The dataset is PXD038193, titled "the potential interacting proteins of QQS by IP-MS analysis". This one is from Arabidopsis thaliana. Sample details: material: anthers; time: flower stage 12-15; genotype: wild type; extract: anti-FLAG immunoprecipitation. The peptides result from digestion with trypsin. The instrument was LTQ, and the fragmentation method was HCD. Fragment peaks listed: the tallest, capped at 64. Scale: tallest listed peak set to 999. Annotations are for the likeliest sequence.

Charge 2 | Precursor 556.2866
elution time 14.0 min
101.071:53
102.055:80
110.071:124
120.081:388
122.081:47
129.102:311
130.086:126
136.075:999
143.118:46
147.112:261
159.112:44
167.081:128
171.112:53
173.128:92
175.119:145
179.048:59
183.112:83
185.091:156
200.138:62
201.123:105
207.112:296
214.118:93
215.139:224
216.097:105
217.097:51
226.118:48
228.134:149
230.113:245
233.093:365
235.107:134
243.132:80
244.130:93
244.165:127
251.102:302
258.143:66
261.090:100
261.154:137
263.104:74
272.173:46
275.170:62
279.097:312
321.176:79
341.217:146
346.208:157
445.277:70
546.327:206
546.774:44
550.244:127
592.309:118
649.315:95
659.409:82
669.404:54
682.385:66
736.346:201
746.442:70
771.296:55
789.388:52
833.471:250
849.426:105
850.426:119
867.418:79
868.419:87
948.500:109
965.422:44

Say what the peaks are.
101.07 is immonium Q, 129.10 is y1-H2O, 130.09 is y1-NH3, 136.08 is immonium Y, 147.11 is y1, 251.10 is a2, 258.14 is y2-NH3, 261.09 is b2-H2O, 275.17 is y2, 279.10 is b2, 346.21 is y3, 445.28 is y4, 546.33 is y5, 659.41 is y6, 746.44 is y7, 833.47 is y8, 948.50 is y9

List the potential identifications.
  YDSSITVAQK, 0.99

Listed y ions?
y1, y2, y3, y4, y5, y6, y7, y8 and y9.